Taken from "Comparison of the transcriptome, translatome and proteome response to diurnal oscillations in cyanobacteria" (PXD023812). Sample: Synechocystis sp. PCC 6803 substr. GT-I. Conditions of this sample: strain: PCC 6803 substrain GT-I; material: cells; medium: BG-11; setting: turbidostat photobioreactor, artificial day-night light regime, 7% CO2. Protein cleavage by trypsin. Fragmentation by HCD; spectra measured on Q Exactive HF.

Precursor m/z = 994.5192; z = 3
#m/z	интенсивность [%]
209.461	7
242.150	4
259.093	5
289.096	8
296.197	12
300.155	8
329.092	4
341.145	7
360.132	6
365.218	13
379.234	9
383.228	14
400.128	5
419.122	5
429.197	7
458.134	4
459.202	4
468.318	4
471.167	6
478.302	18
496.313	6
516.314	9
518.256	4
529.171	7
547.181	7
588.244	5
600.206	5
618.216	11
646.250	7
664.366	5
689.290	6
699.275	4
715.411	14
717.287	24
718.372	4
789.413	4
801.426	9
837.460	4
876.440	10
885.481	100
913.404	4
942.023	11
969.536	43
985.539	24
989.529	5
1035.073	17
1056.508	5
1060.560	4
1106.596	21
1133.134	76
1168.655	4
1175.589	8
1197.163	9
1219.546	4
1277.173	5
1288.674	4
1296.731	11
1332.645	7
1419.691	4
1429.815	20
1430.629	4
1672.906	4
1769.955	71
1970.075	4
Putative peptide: AVEEC(+57.02)GAPVVSIPGGEPLLHPQIDEIVR, secure, 99%
Mods: carbamidomethylation on C5
Monoisotopic mass: 2980.5328 Da
Cleavages seen: 14 of 27
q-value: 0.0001
Protein: Slr1507 protein (slr1507, P73947)
Residues: 89-116
Order not shown by the fragments: A1-E3, P8-V9, G14-E16, P17-L19, P21-D24, E25-R28
Fragment matches: QI internal = 242.150 | EE internal = 259.093 | C(+57.02)GA internal = 289.096 | PVV internal = 296.197 | b3 = 300.155 | PGGE internal = 341.145 | PVVS internal = 383.228 | EEC(+57.02) internal = 419.122 | b4 = 429.197 | PVVSI internal = 496.313 | y4 = 516.314 | b6 = 646.250 | a7 = 689.290 | b7-H2O = 699.275 | y12²⁺ = 715.411 | b7 = 717.287 | y16²⁺ = 885.481 | b9 = 913.404 | y17²⁺ = 942.023 | y8 = 969.536 | y18²⁺ = 985.539 | y19²⁺ = 1035.073 | y9 = 1106.596 | y21²⁺ = 1133.134 | y22²⁺ = 1168.655 | y23²⁺ = 1197.163 | y24²⁺ = 1277.173 | y12 = 1429.815 | y15 = 1672.906 | y16 = 1769.955 | y18 = 1970.075